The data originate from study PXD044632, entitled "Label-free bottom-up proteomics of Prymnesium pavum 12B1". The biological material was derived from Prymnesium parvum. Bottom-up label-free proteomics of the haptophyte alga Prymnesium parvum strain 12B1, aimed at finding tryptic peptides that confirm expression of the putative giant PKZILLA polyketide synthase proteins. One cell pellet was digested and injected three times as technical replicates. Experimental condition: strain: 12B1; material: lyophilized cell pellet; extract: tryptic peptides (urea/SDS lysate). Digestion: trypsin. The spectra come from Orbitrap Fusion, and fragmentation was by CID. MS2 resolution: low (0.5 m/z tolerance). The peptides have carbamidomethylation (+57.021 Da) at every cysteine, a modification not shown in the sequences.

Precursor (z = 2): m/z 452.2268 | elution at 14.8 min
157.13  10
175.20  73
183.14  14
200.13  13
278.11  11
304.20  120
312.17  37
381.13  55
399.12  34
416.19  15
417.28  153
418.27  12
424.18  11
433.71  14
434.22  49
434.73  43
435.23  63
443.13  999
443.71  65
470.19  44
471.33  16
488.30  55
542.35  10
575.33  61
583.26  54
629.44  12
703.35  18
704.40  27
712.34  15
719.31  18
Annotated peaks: 175.20 (y1) | 304.20 (y2) | 417.28 (y3) | 488.30 (y4) | 575.33 (y5) | 704.40 (y6) | 416.19 (b4) | 312.17 (b3-NH3) | 470.19 (b5-NH3) | 583.26 (b6-NH3) | 443.13 (parent-H2O 2+) | 418.27 (y3 isotope)
Suggested sequence: QAESAIER [0.99]
PTMs: none | Chemical formula: C36H62N12O15 | Theoretical neutral mass: 902.4458 Da | Precursor error: -7.4 ppm | Share of listed intensity explained: 78% | Species: Prymnesium parvum | Stretches of unproven order: Q1-A2